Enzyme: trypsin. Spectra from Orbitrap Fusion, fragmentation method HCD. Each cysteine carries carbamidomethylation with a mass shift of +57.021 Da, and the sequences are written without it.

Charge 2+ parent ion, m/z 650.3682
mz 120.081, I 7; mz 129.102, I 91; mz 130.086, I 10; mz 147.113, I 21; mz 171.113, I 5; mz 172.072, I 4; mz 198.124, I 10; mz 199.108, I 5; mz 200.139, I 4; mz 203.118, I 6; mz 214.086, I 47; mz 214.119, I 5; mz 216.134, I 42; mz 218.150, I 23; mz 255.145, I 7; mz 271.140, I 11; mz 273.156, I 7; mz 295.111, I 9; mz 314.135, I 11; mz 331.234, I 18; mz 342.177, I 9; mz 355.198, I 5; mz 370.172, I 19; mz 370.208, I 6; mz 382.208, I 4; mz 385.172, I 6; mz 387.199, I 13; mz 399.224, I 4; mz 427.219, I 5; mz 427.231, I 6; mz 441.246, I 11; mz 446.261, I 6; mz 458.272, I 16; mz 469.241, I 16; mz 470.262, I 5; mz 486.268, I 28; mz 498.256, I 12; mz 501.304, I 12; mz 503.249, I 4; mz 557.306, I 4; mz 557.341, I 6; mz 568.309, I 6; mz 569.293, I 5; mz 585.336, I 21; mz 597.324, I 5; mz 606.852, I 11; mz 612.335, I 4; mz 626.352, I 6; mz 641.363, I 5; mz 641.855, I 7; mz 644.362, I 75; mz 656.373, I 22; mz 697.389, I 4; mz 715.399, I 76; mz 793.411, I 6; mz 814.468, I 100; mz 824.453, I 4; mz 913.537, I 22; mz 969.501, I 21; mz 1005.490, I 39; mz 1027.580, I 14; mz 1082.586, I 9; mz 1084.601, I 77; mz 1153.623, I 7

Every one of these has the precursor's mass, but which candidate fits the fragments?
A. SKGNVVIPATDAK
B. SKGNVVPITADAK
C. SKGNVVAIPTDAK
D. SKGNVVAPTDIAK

D, i.e. SKGNVVAPTDIAK. The counts of b and y ions that match are 15 for A, 15 for B, 17 for C and 20 for D.

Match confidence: firm, 99%
Ions assigned:
147.113,y1
218.150,y2
331.234,y3
446.261,y4
644.362,y6
715.399,y7
814.468,y8
913.537,y9
1027.580,y10
1084.601,y11
606.852,y12²⁺
216.134,b2
273.156,b3
387.199,b4
486.268,b5
585.336,b6
656.373,b7
969.501,b10
1082.586,b11
1153.623,b12
129.102,y1-H2O
130.086,y1-NH3
200.139,y2-H2O
626.352,y6-H2O
697.389,y7-H2O
399.224,y8-NH3²⁺
198.124,b2-H2O
199.108,b2-NH3
255.145,b3-H2O
370.172,b4-NH3
469.241,b5-NH3
568.309,b6-NH3
458.272,a5
557.341,a6
641.363,precursor-H2O²⁺
641.855,precursor-NH3²⁺
171.113,internal-VA
172.072,internal-GN
214.119,internal-NV
271.140,internal-GNV
314.135,internal-PTD
370.208,internal-GNVV
385.172,internal-APTD
427.219,internal-PTDI
498.256,internal-PTDIA